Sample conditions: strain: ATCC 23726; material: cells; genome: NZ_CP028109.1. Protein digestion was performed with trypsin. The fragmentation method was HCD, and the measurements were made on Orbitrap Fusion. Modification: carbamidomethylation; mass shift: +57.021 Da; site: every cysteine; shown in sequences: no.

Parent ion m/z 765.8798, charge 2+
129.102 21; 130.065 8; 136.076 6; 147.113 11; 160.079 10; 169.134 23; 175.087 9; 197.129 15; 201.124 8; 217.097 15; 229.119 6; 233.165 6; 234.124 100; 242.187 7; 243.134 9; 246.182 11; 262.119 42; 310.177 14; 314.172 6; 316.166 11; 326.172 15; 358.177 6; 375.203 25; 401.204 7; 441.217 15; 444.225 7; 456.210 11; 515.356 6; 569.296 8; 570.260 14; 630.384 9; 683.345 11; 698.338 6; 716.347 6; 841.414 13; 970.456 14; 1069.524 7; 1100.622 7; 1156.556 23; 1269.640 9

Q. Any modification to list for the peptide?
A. No modification to report.

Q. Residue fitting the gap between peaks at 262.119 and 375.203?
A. The gap comes to 113.084. The residue that fits is leucine or isoleucine (L/I), residue mass 113.084.

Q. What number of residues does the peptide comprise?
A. 13 amino acid residues.

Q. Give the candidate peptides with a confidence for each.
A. NFISVESALEMYK
Confidence in the match: 99%

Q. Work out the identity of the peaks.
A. 129.102 [y1-H2O] | 136.076 [imm. Y] | 147.113 [y1] | 201.124 [int IS] | 229.119 [int VE] | 234.124 [a2] | 243.134 [int LE] | 262.119 [b2] | 310.177 [y2] | 314.172 [int ALE] | 358.177 [b3-NH3] | 375.203 [b3] | 401.204 [int ESAL] | 441.217 [y3] | 444.225 [b4-H2O] | 570.260 [y4] | 683.345 [y5] | 841.414 [y7] | 970.456 [y8] | 1069.524 [y9] | 1156.556 [y10] | 1269.640 [y11]

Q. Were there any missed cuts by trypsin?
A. None were missed.

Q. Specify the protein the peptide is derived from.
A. Coenzyme A biosynthesis bifunctional protein CoaBC (coaBC, D5RBN0), residues 252 to 264.

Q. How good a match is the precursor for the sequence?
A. Since the calculated m/z is 765.8791, the error works out to +1.0 ppm.

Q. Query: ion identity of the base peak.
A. Peak at m/z 234.124, assigned a2: the first 2 residues (NF), charge 1+, minus CO.